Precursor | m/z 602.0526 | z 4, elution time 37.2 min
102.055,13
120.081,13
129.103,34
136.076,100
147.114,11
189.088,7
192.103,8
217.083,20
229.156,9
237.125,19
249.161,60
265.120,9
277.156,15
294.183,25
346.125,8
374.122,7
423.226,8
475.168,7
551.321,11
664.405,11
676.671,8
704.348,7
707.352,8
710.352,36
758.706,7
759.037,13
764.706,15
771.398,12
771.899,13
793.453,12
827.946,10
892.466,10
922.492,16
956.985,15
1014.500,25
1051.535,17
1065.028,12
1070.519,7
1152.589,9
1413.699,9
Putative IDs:
  IYTDEELKNFTEEELKEFK (prob. 99%)
Monoisotopic mass: 2404.1686 Da; Intensity explained: 92%; Cleavages seen: 17 of 18; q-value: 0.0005
Marked peaks: Imm-E at 102.055, Imm-F at 120.081, y1-H2O at 129.103, Imm-Y at 136.076, y1 at 147.114, internal TD-CO at 189.088, internal TD at 217.083, internal YT-CO at 237.125, a2 at 249.161, internal YT at 265.120, b2 at 277.156, y2 at 294.183, internal TDE at 346.125, internal DEE at 374.122, y3 at 423.226, internal TDEE at 475.168, y4 at 551.321, y5 at 664.405, y16 3+ at 676.671, y11 2+ at 707.352, y17 3+ at 710.352, y18 3+ at 764.706, y12 2+ at 771.398, y12 2+ isotope at 771.899, y6 at 793.453, y13 2+ at 827.946, y14 2+ at 892.466, y7 at 922.492, y15 2+ at 956.985, y16 2+ at 1014.500, y8 at 1051.535, y17 2+ at 1065.028, y9 at 1152.589, y11 at 1413.699

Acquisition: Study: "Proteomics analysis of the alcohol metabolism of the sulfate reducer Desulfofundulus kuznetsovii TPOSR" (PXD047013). The sample was taken from Desulfofundulus sp. TPOSR. Sample details: strain: TPOSR (DSM 110707); genome: GCF_011393055.1; material: cells; time: mid-exponential phase. The digestion used trypsin. Mass spectrometer: Orbitrap Exploris 480. Fragmentation method: HCD.